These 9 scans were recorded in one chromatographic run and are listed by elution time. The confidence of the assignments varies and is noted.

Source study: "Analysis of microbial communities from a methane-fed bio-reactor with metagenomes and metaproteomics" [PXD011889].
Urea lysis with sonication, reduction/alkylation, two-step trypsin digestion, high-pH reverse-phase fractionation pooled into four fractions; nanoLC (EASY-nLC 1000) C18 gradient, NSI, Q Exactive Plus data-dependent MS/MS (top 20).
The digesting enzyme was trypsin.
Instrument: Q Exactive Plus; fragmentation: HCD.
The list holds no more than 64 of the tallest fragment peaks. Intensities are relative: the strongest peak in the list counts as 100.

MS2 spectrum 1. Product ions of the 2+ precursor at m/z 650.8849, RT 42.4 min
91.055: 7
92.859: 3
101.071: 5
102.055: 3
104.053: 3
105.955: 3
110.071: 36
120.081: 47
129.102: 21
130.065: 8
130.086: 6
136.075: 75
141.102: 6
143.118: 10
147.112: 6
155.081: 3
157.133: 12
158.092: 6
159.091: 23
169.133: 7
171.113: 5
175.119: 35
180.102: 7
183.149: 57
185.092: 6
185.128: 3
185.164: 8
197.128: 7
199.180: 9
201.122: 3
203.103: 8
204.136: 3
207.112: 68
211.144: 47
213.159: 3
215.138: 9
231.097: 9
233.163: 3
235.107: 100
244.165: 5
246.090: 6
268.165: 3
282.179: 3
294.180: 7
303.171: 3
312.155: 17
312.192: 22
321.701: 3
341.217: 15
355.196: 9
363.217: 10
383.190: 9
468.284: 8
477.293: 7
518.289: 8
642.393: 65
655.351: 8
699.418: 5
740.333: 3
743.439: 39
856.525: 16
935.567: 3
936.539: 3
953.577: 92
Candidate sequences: unidentified

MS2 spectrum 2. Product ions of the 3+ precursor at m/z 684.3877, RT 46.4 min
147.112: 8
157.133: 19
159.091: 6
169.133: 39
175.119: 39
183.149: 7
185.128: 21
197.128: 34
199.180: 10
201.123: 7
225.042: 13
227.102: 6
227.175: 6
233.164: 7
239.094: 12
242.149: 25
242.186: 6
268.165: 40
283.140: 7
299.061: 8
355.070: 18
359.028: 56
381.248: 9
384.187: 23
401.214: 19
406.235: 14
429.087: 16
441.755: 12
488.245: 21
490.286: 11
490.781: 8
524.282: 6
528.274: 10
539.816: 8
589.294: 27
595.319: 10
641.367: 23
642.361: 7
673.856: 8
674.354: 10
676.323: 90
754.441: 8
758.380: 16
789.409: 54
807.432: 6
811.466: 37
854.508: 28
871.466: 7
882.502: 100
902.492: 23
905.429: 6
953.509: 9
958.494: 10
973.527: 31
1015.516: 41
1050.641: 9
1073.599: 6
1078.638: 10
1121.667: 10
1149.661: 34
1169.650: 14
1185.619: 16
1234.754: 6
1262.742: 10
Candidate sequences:
#1 RVE[Methyl]ELIGAPVALLSTSPER | 0.35
#2 RVEE[Methyl]LIGAPVALLSTSPER | 0.35
#3 R[Methyl]VEELIGAPVALLSTSPER | 0.15
Fragment annotation (top candidate):
ion	m/z
b8	882.502
y6	676.323
y7	789.409
internal APV	268.165
internal PV-28	169.133
y1	175.119
b7	811.466
internal PV	197.128
b11	1149.661
y9	973.527
a8	854.508
y5	589.294
internal IGA	242.149
y3-17	384.187
b5	641.367
y8	902.492
y4	488.245
internal AL	185.128
internal AL-28	157.133
y3	401.214
b7^2	406.235
y11	1169.650
b8^2	441.755
b9^2	490.286
b4	528.274
b12	1262.742
a11	1121.667
internal LI-28	199.180
internal PVAL	381.248
b10^2	539.816
b6	754.441
internal LS	201.123
internal LI	227.175
internal PE	227.102
a12	1234.754

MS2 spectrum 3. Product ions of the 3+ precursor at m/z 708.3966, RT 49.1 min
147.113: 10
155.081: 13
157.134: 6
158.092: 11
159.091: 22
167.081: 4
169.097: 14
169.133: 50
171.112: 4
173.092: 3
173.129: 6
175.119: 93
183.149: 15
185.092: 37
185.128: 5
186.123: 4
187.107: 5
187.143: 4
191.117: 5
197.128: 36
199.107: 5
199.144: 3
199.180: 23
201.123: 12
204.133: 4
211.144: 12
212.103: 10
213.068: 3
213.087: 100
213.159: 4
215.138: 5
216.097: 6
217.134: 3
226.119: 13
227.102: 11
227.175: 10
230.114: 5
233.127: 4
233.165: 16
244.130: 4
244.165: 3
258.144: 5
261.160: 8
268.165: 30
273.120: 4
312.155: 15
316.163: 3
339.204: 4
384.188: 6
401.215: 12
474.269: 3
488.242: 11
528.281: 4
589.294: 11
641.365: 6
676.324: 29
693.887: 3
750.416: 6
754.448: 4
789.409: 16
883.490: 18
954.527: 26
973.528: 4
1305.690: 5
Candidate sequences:
#1 RVE[Methyl]ELIEAPVALLSTSPER | 0.35
#2 RVEE[Methyl]LIEAPVALLSTSPER | 0.35
#3 R[Methyl]VEELIEAPVALLSTSPER | 0.15
Fragment annotation (top candidate):
ion	m/z
y1	175.119
internal APV	268.165
y6	676.324
b8	954.527
b7	883.490
y7	789.409
y3	401.215
y1-17	158.092
y5	589.294
y4	488.242
y3-17	384.188
b5	641.365
b3-18^2	191.117
y9	973.528
b6	754.448
b4	528.281
internal APVA	339.204

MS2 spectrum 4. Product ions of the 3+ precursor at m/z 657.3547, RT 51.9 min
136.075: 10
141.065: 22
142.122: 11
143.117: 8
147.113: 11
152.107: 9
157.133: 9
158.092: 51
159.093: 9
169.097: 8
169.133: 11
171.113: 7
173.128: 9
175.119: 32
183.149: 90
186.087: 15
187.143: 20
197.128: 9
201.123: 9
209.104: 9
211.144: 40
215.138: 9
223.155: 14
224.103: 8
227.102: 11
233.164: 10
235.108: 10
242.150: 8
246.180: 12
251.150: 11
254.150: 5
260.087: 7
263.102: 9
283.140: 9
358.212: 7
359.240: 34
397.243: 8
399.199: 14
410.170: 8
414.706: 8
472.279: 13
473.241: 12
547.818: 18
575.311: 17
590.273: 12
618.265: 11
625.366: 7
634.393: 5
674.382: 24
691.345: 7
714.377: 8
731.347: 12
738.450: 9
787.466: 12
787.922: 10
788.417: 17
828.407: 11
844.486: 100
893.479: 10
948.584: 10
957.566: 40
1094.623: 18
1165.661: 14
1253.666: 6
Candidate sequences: no confident match

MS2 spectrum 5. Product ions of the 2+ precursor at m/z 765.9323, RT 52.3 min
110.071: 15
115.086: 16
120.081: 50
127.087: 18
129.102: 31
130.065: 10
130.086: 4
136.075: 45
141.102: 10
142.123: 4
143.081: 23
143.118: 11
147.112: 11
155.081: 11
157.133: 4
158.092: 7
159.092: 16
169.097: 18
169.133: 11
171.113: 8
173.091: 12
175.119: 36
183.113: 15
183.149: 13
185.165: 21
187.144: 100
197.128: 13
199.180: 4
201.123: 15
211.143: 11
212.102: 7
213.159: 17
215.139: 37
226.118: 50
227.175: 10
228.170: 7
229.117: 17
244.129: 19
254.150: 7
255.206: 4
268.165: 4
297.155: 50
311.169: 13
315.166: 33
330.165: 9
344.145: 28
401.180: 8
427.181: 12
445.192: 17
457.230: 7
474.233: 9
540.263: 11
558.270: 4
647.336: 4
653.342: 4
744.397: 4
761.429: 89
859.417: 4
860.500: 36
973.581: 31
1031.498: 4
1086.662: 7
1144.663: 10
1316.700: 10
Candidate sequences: none found

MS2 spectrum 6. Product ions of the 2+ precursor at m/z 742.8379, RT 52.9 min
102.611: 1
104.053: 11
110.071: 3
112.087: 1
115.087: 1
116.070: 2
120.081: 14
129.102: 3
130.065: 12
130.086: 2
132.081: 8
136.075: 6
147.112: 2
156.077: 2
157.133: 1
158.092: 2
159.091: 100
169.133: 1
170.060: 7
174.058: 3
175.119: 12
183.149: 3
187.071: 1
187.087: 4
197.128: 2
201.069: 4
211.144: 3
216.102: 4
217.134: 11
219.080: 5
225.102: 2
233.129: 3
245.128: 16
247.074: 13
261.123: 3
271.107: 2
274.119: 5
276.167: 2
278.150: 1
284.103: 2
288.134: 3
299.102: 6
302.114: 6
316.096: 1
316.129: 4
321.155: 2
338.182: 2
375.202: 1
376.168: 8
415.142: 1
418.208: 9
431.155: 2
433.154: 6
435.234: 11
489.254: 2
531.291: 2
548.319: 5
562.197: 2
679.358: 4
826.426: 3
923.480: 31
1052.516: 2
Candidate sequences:
#1 MDWEPFMLPYR | 0.99
Modifications: none | Molecular formula: C70H97N15O17S2 | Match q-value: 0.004 | Termini: one end was not made by the enzyme
Fragment annotation:
ion	m/z
imm. W	159.091
y7	923.480
internal PF	245.128
imm. F	120.081
b2	247.074
y1	175.119
y3	435.234
internal PF-28	217.134
imm. M	104.053
y3-17	418.208
internal PFM	376.168
imm. Y	136.075
b3	433.154
internal DW	302.114
y4	548.319
internal DW-28	274.119
a2	219.080
internal WE	316.129
y5	679.358
y6	826.426
internal WE-28	288.134
internal PY	261.123
internal LP-28	183.149
internal LP	211.144
internal PY-28	233.129
y8	1052.516
y1-17	158.092
y2-17	321.155
b4	562.197
internal DWE	431.155
internal PFML	489.254
y4-17	531.291
y2	338.182
imm. R-17	112.087
b3-18	415.142

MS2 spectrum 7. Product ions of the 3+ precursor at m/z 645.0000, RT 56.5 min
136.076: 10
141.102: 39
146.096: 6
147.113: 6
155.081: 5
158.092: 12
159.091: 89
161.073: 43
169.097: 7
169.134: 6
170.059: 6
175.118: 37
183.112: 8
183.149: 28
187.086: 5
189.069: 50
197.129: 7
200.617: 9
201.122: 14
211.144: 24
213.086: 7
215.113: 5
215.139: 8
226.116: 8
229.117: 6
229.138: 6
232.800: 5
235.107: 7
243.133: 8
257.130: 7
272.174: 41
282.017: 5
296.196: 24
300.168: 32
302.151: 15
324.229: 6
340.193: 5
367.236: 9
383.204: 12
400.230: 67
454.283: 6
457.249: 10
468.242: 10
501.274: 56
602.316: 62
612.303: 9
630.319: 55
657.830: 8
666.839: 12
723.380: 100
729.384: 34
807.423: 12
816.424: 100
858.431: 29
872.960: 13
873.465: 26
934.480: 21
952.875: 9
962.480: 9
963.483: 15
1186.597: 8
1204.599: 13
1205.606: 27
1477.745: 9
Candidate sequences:
#1 GMLWLEPLIEVETPAGR + a sodium ion in place of a proton (+21.982 Da) (site open) | 0.90
Fragment annotation:
ion	m/z
y14^2	816.424
y13^2	723.380
imm. W	159.091
y4	400.230
y5	501.274
y6	630.319
b2	189.069
a2	161.073
internal LW-28	272.174
internal PA-28	141.102
y1	175.118
y7	729.384
internal LW	300.168
y8	858.431
internal PL-28	183.149
y15^2+i	873.465
internal PL	211.144
a8	934.480
b3	302.151
internal EV-28	201.122
b10	1204.599
y15^2	872.960
y14-18^2	807.423
y12^2	666.839
y1-17	158.092
y4-17	383.204
y4^2	200.617
y6-18	612.303
b8	962.480
b10-18	1186.597
internal IE	243.133
y12-18^2	657.830
internal PAG	226.116
internal IE-28	215.139
internal PA	169.097
internal EV	229.117
internal PLI	324.229
y2-17	215.113

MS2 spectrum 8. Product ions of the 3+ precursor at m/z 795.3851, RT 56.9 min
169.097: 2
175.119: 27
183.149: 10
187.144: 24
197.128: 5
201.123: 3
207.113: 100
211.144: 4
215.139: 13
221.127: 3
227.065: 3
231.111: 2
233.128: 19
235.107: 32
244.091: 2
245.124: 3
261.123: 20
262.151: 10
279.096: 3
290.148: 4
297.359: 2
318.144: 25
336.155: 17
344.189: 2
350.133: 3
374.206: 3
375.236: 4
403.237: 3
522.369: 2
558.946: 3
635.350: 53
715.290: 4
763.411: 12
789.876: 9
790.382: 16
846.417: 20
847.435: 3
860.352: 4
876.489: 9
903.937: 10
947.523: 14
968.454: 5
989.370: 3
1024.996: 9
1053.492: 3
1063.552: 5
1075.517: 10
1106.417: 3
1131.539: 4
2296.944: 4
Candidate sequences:
#1 SFTLEDLPYAYDALQPYLSR and a sodium ion in place of a proton (+21.982 Da), position not fixed by the fragments | 0.90
Fragment annotation:
ion	m/z
a2	207.113
y5	635.350
b2	235.107
y1	175.119
b3-18	318.144
internal TL-28	187.144
y14^2	846.417
internal PY	261.123
internal PY-28	233.128
b3	336.155
y13^2+i	790.382
y8	947.523
internal TL	215.139
y6	763.411
y15^2	903.937
y18^2	1075.517
internal LP-28	183.149
y2	262.151
y13^2	789.876
y7	876.489
y17^2	1024.996
y16^2	968.454
internal TL-18	197.128
y3	375.236
internal LP	211.144
internal LPY	374.206
y2-17	245.124
internal LS	201.123

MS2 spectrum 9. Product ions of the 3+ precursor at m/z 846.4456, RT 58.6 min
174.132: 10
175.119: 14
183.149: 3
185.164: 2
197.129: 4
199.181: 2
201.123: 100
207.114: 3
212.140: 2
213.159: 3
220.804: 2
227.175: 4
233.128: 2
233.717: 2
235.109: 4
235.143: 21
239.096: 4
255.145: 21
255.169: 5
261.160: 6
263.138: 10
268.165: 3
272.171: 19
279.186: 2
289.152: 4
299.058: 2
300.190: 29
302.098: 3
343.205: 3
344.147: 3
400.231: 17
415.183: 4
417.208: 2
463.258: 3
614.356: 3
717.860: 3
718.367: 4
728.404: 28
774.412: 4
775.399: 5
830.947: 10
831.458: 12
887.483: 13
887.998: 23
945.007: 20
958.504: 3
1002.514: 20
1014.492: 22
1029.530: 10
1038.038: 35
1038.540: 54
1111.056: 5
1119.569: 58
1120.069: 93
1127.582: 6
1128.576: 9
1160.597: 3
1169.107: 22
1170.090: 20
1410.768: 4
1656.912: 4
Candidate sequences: none found